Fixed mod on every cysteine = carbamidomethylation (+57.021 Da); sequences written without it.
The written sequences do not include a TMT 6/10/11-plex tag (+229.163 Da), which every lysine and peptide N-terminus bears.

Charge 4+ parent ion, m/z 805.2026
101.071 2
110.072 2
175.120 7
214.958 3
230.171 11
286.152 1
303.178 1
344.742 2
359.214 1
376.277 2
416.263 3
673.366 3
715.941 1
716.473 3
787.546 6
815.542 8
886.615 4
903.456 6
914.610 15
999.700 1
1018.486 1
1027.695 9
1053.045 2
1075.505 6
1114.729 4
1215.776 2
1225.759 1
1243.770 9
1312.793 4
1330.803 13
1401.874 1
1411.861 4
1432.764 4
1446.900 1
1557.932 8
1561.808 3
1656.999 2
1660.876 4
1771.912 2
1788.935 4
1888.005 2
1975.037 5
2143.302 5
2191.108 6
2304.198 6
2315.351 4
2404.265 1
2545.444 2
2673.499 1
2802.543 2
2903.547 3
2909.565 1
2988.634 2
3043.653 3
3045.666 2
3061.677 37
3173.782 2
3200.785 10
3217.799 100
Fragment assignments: Imm-Q at 101.071, y1+ at 175.120, cleaved tag at 230.171, y2-NH3+ at 286.152, y2+ at 303.178, b1+ at 359.214, y3+ at 416.263, y5+ at 673.366, b2+ at 716.473, a3+ at 787.546, b3+ at 815.542, a4+ at 886.615, y7+ at 903.456, b4+ at 914.610, a5+ at 999.700, y8+ at 1018.486, b5+ at 1027.695, y9+ at 1075.505, b6+ at 1114.729, a7+ at 1215.776, b7-H2O+ at 1225.759, b7+ at 1243.770, b8-H2O+ at 1312.793, b8+ at 1330.803, b9-H2O+ at 1411.861, y10+ at 1432.764, b10+ at 1557.932, y11+ at 1561.808, b11+ at 1656.999, y12+ at 1660.876, y13-NH3+ at 1771.912, y13+ at 1788.935, y14+ at 1888.005, y15+ at 1975.037, b13+ at 2143.302, y17+ at 2191.108, y18+ at 2304.198, b15+ at 2315.351, b17+ at 2545.444, b18+ at 2673.499, b19+ at 2802.543, parent+ at 3217.799
Top hit: EKVVLSESVQVEKGDTEQEIQR
P(correct): 99%
Formula: C130[13C]12H240N33[15N]3O47; Precursor error: +0.1 ppm; Matched intensity: 80%; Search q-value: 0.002; Protein's organism: Homo sapiens; Precursor neutral mass: 3216.781 Da; Order taken from the database: T16-E17

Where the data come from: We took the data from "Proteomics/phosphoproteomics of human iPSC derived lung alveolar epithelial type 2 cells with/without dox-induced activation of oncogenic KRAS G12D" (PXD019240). Organism: Homo sapiens. Human iPSC-derived alveolar epithelial type 2 cells (iAEC2s) engineered with a doxycycline-inducible oncogenic KRAS G12D cassette were used to model the earliest events of lung adenocarcinoma initiation. Dox-exposed and vehicle-exposed cells were compared by TMT-labelled deep proteomics and phosphoproteomics; all eight samples were pooled in one TMT set, so every run holds both conditions. Sample details: strain: iPSC line with NKX2-1 GFP and SFTPC tdTomato reporters; material: iPSC-derived alveolar epithelial type 2 cells; genotype: doxycycline-inducible KRAS G12D in AAVS1; extract: whole proteome; tmt mix: doxycycline vs vehicle. Protease: trypsin. These spectra were measured on Q Exactive HF-X. Processing: isotope clusters collapsed and converted to charge 1; other peaks left as measured.